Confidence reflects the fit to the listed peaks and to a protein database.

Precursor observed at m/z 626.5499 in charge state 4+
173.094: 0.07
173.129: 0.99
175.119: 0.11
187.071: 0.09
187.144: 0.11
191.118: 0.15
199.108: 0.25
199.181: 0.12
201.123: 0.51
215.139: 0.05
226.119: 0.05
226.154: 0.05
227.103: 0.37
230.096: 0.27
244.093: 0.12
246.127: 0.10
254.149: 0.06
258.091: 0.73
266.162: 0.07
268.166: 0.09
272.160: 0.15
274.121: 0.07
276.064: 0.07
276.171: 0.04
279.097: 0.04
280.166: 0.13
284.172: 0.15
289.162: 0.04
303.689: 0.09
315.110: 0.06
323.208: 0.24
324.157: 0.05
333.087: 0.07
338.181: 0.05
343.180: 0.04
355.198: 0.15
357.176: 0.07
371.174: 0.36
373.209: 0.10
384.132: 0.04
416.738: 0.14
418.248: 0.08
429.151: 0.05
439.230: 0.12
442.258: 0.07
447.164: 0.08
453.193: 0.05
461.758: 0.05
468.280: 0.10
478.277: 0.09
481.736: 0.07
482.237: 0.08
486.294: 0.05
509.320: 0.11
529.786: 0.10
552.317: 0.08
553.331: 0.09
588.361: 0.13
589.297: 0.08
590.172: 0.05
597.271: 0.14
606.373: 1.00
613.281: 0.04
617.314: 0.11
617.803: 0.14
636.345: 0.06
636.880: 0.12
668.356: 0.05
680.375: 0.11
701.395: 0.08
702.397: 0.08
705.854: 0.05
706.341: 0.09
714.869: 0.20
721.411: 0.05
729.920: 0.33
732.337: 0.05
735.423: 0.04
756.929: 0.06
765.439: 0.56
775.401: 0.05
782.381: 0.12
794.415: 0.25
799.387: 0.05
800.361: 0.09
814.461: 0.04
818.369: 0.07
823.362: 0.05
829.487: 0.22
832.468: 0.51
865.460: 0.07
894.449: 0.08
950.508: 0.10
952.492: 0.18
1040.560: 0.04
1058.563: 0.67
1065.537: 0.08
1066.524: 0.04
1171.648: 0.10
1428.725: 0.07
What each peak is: 284.172 y2 | 509.320 y4 | 606.373 y5 | 303.689 y5²⁺ | 832.468 y7 | 416.738 y7²⁺ | 1058.563 y9 | 529.786 y9²⁺ | 1171.648 y10 | 1428.725 y12 | 714.869 y12²⁺ | 201.123 b2 | 272.160 b3 | 373.209 b4 | 486.294 b5 | 818.369 b8 | 266.162 y2-H2O | 814.461 y7-H2O | 1040.560 y9-H2O | 254.149 b3-H2O | 355.198 b4-H2O | 468.280 b5-H2O | 800.361 b8-H2O | 173.129 a2 | 315.110 GPC(cam) internal | 323.208 PPK internal | 324.157 PEP internal | 333.087 C(cam)DG internal | 371.174 PC(cam)L internal | 597.271 PC(cam)LPE internal
Top candidate: SLATLC(cam)DGPC(cam)PC(cam)LPEPEPPKHK (99%)
Molecular formula: C107H171N29O34S3
Monoisotopic mass: 2502.1705 Da
Error: -0.0 ppm
Bonds covered: 12 of 21
Protein's organism: Homo sapiens
Neutral mass: 2502.170 Da
Residues whose order the peaks leave open: S1-L2, C6-G8, P9-C10, P11-C12, P14-E15, P16-E17, P19-K20, H21-K22

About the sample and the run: Material from Homo sapiens was analysed. The sample: strain: primary adipose-derived stem cells; medium: StemPro E8 serum- and albumin-free medium; time: 24 h preconditioning; method: nanoUPLC C18 reversed phase, Q Exactive Plus, positive mode, label-free. For digestion, trypsin was used. Which fragmentation method? HCD.